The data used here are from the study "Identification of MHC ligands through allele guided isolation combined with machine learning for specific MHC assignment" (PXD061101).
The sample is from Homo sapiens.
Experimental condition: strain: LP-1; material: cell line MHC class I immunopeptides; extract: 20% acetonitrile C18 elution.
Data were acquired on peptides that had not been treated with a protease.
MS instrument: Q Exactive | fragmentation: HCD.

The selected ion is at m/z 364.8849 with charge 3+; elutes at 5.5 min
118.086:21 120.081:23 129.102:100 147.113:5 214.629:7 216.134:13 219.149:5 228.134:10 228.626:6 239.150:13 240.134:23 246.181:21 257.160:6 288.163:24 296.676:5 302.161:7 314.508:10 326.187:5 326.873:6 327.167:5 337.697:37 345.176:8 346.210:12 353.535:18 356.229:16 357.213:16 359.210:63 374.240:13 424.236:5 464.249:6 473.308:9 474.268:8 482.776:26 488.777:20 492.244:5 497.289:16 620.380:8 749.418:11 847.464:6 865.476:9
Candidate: KSKEFVQKV, probability 0.99
Modified residues: none
Elemental formula: C50H85N13O14
Mass error: -0.9 ppm
Matched intensity: 48%
Cleavages seen: 8 of 8
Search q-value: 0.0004
Protein match: Choline-phosphate cytidylyltransferase A (PCYT1A, P49585)
Position in protein: 259-267
Taxon: Homo sapiens
Observed mass: 1091.633 Da
Stretches of unproven order: none
Annotation:
118.086 → y1
120.081 → immonium F
216.134 → b2
228.134 → b4-18^2
228.626 → b4-17^2
246.181 → y2
257.160 → int QK
302.161 → b5-17^2
327.167 → int SKE-18
345.176 → int SKE
356.229 → y3-18
357.213 → y3-17
359.210 → p-17^3
374.240 → y3
424.236 → b7^2
473.308 → y4
474.268 → y8-17^2
482.776 → y8^2
492.244 → int SKEF
620.380 → y5
749.418 → y6
847.464 → b7